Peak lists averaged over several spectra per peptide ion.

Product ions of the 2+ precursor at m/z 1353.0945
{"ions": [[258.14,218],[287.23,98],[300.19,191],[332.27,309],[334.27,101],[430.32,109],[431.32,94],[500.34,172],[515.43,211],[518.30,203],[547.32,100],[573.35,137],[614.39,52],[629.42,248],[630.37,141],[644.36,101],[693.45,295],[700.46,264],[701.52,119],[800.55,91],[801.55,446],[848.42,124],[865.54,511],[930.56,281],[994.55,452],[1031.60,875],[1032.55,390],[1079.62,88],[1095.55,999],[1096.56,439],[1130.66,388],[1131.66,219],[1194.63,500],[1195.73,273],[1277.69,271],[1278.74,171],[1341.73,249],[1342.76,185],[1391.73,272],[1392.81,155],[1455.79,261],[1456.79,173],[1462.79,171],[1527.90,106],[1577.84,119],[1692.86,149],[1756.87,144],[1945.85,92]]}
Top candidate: FALADAGDGMDDANFVTETANSAVM(+15.99)R 0.90
Modified residues: oxidation on M25
Molecular formula: C112H173N31O43S2
Calculated mass: 2704.1745 Da
Intensity explained: 46%
Stretches of unproven order: F1-L3, A4-D5, A6-M10, D11-A13, T19-A20, N21-R26
Peak labels: y6 693.45 | y8 +TA 865.54 | y9 +E 994.55 | y10 +T 1095.55 | y11 +V 1194.63 | y12 +F 1341.73 | y13 +N 1455.79 | y16 +DDA 1756.87 | b3 +FAL 332.27 | b5 +AD 518.30 | y8-NH3 848.42 | b5-H2O 500.34 | b9-H2O 800.55 | y10 M+1 1096.56 | y11 M+1 1195.73 | y12 M+1 1342.76 | y13 M+1 1456.79

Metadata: Species of origin: Zea mays. The peptide ions were fragmented by HCD. Fragment masses are of low resolution, good to about 0.5 m/z.